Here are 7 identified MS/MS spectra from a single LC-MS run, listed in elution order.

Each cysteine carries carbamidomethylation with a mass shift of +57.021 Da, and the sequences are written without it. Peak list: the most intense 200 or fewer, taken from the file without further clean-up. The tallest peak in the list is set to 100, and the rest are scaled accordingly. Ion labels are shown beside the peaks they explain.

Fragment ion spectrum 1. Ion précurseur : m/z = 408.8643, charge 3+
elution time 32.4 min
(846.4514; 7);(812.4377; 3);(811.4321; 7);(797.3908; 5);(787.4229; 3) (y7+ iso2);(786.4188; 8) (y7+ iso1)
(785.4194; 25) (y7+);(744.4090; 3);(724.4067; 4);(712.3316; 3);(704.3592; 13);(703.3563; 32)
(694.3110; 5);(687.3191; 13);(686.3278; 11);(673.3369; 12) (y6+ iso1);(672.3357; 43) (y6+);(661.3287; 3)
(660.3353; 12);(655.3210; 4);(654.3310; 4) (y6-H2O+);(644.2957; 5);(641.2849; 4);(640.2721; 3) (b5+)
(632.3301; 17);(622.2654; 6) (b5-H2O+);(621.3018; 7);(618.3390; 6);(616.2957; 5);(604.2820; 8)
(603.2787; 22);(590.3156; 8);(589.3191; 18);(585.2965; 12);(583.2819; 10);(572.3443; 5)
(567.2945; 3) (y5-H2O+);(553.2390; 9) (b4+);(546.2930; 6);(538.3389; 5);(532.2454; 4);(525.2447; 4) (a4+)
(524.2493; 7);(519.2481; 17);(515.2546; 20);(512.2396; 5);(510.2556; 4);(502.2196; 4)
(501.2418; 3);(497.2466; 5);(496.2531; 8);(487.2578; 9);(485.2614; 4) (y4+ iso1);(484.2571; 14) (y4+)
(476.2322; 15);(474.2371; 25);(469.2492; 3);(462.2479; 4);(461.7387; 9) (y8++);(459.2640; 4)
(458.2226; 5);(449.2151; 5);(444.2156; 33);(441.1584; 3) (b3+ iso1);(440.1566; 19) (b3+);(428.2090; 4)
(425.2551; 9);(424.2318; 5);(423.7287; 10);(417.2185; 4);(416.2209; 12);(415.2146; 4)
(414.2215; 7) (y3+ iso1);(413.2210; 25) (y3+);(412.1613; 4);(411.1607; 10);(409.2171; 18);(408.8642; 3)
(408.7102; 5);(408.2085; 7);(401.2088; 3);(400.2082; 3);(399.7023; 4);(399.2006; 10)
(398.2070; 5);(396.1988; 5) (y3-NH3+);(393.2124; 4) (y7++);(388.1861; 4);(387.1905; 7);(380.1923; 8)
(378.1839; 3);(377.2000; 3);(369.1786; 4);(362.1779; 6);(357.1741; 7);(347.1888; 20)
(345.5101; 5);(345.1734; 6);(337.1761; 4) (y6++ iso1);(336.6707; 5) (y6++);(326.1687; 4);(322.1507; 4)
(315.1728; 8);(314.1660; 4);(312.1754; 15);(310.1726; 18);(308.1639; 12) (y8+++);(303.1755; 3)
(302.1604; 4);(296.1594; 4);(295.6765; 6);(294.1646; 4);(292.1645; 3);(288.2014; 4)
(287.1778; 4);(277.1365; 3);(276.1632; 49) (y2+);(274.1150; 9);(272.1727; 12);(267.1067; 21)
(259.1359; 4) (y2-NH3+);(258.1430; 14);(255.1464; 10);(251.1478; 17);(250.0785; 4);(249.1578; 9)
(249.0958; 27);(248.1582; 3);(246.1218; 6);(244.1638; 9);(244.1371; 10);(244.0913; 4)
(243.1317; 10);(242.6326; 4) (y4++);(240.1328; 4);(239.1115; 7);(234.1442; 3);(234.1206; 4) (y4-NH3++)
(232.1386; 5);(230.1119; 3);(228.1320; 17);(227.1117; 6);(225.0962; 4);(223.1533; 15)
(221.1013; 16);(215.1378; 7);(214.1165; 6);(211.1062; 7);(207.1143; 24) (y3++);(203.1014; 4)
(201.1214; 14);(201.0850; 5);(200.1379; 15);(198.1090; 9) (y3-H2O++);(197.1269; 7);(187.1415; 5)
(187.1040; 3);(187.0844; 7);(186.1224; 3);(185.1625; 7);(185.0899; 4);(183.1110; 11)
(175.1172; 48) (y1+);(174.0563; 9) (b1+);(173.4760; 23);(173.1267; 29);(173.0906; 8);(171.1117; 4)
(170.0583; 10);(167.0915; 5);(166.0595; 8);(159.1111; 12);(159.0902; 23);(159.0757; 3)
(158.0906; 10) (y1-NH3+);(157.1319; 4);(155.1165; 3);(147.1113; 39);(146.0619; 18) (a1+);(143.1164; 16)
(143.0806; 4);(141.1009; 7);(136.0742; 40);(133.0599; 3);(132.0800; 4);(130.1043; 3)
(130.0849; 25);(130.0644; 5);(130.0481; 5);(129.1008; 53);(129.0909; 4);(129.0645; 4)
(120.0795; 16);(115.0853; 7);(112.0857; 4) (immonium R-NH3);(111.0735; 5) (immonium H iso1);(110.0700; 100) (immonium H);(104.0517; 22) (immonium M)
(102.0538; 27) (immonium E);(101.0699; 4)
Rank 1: (ac)-MEHLSTAHTR
Assignment confidence: firm, 99%
Likely interfering peptide: SRAEAESWYK [z=3] - 147.1113 -> y1+, 244.1371 -> b2+, 310.1726 -> y2+, 315.1728 -> b3+, 444.2156 -> b4+, 496.2531 -> y3+, 515.2546 -> b5+, 583.2819 -> y4+, 644.2957 -> b6+

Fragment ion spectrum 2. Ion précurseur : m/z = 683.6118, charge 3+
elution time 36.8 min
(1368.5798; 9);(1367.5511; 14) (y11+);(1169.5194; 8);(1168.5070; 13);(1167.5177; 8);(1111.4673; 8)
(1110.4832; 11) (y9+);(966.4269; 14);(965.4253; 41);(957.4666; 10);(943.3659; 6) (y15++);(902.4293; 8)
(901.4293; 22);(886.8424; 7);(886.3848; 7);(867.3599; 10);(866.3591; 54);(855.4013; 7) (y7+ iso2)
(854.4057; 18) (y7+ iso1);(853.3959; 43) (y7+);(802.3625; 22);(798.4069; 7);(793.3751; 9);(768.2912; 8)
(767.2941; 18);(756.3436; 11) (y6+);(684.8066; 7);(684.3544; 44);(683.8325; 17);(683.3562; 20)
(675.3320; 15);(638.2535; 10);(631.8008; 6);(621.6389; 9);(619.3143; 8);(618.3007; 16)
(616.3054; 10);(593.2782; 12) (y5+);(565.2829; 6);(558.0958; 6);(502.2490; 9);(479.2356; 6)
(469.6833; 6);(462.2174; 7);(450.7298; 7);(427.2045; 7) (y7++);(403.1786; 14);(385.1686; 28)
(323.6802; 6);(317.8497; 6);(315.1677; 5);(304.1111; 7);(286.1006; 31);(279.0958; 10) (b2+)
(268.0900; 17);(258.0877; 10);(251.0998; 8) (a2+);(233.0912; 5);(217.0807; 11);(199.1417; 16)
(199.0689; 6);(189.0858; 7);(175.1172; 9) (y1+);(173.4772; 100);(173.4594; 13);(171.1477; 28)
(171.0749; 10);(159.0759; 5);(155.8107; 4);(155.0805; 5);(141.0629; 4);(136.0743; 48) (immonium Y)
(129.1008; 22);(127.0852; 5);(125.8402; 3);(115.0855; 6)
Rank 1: YDDCKPCPCPYTETSR
Assignment confidence: firm, 99%
Likely interfering peptide: DTSVVVEM(ox)DNSR [z=2] - 217.0807 -> b2+, 304.1111 -> b3+, 403.1786 -> b4+, 502.2490 -> b5+, 638.2535 -> y5+, 767.2941 -> y6+, 866.3591 -> y7+, 965.4253 -> y8+

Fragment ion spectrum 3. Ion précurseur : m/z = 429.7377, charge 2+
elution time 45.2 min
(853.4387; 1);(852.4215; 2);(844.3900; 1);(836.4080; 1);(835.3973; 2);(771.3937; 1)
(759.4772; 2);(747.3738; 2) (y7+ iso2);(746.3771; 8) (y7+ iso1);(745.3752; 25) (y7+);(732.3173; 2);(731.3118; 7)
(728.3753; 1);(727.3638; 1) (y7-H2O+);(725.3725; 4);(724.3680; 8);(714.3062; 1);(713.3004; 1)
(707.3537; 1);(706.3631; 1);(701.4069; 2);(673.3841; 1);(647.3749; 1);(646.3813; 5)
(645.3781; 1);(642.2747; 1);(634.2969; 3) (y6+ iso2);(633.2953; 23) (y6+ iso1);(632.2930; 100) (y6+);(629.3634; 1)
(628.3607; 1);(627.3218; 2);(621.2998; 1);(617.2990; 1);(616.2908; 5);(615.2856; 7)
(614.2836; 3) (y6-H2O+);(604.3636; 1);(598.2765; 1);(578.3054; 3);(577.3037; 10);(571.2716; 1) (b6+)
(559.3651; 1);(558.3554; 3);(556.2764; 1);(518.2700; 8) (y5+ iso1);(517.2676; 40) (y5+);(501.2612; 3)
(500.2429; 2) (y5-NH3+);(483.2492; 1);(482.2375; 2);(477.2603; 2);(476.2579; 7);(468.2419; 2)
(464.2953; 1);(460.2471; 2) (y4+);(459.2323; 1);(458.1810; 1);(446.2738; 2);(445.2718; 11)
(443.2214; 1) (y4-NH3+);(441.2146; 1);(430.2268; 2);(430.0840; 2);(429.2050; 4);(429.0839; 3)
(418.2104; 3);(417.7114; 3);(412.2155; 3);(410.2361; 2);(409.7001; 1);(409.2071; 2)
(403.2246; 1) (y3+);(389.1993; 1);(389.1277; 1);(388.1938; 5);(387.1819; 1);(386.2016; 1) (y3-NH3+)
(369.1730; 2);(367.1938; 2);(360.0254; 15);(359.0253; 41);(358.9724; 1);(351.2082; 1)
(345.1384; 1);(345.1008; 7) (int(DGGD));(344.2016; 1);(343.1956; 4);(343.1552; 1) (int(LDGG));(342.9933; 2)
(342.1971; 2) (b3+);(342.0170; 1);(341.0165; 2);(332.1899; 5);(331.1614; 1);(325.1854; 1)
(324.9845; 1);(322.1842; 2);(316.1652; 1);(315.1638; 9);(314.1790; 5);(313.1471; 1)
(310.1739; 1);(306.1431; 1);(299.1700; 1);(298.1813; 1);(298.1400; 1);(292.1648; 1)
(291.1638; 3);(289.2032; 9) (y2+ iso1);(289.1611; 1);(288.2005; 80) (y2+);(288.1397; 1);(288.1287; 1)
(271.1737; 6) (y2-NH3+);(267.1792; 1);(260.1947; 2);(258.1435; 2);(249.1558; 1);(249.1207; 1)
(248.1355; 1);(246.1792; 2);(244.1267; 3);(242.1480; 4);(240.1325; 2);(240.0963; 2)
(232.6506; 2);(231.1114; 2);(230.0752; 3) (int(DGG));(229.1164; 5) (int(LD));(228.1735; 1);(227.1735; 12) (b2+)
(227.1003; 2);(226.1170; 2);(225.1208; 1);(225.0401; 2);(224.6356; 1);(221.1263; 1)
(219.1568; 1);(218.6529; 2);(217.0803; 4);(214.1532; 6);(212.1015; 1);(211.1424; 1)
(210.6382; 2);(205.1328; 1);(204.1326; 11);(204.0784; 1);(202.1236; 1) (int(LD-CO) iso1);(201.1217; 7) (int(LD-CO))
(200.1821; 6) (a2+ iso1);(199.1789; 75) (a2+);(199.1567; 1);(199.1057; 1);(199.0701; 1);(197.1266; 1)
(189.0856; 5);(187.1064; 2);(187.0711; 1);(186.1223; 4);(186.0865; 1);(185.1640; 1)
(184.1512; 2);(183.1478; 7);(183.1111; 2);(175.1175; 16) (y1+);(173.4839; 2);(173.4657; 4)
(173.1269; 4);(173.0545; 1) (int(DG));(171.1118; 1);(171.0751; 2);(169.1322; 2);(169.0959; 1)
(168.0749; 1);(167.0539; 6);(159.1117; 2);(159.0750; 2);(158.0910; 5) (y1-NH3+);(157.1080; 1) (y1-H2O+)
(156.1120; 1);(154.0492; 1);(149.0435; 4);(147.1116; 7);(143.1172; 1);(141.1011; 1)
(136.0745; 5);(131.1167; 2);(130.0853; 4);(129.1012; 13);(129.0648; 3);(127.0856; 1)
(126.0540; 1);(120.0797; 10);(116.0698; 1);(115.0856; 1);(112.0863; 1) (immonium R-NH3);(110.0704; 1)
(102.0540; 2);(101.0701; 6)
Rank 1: LLDGGDLR
Assignment confidence: firm, 99%

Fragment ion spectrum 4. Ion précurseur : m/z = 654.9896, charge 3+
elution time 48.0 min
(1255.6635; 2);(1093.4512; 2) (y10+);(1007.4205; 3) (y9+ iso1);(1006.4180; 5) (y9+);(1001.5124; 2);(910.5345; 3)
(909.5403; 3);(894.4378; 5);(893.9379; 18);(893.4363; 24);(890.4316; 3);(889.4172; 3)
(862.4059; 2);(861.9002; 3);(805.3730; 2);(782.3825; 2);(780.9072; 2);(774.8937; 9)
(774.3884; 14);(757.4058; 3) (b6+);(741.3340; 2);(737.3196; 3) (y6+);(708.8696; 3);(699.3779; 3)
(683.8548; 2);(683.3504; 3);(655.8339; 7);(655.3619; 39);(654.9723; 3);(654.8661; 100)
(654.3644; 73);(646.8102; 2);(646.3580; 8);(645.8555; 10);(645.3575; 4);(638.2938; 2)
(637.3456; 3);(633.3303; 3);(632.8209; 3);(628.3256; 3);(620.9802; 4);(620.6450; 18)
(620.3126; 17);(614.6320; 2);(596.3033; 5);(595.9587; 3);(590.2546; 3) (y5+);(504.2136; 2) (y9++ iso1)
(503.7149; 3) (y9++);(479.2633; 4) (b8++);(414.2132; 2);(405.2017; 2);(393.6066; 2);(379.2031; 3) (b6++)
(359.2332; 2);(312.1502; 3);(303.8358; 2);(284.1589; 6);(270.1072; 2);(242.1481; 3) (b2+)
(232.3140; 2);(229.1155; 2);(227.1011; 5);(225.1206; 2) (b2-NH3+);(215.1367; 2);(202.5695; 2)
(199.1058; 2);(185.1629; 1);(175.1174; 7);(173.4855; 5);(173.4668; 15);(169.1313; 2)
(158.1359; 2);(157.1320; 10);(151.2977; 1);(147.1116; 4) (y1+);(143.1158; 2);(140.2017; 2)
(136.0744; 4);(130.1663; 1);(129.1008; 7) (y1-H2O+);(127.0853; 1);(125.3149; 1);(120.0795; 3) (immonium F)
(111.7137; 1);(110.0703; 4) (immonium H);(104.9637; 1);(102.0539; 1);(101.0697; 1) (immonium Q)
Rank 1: IQLQHHISPGDFPDCAK
Assignment confidence: good, 90%

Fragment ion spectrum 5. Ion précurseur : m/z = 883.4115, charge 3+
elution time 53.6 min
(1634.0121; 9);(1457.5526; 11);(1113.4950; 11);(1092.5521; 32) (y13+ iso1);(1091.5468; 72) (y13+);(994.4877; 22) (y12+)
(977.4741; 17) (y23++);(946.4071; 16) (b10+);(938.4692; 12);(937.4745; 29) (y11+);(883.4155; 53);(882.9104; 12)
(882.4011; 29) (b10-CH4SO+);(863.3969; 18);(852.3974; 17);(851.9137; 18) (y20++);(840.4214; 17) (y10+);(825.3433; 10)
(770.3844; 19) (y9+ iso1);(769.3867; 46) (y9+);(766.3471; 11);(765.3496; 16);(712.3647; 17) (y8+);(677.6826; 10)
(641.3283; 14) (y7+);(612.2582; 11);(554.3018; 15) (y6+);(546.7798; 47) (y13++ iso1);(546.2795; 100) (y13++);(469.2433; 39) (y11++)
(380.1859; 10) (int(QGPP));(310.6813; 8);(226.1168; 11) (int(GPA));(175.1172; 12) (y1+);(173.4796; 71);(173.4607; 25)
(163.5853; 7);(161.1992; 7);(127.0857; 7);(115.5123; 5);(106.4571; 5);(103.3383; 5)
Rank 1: GFTGM(ox)QGPPGPPGSSGEPGPAGASGPAGPR
Assignment confidence: good, 90%

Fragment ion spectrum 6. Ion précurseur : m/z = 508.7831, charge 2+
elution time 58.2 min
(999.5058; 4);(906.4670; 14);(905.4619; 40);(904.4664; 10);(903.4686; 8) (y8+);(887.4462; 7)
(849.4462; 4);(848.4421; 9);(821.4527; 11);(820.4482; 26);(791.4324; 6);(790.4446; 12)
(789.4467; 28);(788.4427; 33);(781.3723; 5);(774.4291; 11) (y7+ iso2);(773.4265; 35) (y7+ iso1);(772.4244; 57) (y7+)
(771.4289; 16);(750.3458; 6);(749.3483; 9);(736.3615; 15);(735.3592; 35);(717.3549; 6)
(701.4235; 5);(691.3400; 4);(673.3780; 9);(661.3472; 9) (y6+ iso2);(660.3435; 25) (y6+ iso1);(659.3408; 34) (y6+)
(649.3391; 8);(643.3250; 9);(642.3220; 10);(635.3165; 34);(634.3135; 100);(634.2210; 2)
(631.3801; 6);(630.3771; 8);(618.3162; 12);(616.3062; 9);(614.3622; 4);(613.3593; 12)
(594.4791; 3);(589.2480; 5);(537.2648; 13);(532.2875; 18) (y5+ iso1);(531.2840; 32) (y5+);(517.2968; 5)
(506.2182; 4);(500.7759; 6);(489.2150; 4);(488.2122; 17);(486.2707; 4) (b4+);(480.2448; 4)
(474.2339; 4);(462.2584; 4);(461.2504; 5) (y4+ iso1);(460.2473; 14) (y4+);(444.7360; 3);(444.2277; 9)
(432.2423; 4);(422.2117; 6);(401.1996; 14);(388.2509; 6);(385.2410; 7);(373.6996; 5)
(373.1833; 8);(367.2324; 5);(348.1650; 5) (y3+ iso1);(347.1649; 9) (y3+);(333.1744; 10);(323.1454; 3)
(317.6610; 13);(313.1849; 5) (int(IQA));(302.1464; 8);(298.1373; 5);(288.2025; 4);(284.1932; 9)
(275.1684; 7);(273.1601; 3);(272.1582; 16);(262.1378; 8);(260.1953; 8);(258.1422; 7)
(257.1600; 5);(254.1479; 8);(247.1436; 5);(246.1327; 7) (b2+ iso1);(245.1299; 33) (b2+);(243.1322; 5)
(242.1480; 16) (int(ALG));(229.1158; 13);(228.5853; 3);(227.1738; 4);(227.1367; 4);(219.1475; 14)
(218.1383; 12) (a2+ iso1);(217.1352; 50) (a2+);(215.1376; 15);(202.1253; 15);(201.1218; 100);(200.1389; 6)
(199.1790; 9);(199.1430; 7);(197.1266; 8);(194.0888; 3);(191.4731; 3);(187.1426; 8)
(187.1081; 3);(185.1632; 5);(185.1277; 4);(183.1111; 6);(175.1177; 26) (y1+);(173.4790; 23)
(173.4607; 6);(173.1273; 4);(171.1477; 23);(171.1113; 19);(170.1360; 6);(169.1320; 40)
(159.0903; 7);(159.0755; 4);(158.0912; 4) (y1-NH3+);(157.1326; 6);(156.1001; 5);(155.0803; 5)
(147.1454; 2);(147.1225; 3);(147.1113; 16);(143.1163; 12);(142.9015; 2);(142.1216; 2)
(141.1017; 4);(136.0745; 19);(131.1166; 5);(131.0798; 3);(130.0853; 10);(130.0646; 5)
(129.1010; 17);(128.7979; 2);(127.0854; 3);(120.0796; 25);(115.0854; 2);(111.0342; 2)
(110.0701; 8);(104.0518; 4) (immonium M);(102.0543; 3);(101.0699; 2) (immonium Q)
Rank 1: LMIQALGDR
Assignment confidence: firm, 99%
Likely interfering peptide: LGLTPGFADK [z=2] - 147.1113 -> y1+, 171.1113 -> b2+, 262.1378 -> y2+, 284.1932 -> b3+, 333.1744 -> y3+, 385.2410 -> b4+, 480.2448 -> y4+, 537.2648 -> y5+, 634.3135 -> y6+, 735.3592 -> y7+, 848.4421 -> y8+, 905.4619 -> y9+

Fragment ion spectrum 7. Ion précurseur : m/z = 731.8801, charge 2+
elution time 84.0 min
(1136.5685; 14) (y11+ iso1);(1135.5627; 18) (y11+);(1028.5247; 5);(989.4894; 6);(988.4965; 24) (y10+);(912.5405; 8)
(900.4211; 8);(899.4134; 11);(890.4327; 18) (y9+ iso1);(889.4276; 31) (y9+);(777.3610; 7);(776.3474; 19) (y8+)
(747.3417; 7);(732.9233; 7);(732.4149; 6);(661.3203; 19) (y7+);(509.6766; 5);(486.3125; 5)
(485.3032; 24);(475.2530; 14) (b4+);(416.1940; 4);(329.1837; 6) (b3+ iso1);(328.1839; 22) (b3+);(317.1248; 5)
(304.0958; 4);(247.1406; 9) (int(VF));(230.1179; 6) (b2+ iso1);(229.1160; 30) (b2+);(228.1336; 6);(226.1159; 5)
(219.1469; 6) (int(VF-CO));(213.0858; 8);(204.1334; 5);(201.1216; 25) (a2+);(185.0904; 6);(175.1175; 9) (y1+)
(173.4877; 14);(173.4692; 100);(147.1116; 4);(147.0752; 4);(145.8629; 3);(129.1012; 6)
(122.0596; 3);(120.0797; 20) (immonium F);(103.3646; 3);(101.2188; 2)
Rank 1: DIVFVIDGSEGVGR
Assignment confidence: firm, 99%

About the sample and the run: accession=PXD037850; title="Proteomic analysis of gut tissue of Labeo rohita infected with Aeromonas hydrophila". Derived from Labeo rohita. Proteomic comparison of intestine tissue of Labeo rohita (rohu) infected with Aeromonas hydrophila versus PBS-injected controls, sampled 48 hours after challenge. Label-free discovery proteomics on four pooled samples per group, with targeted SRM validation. Sample details: material: intestine tissue; treatment: vehicle (PBS injection); time: 48 hours post infection. Proteolysis: trypsin. Fragmentation: HCD; instrument: Orbitrap Fusion.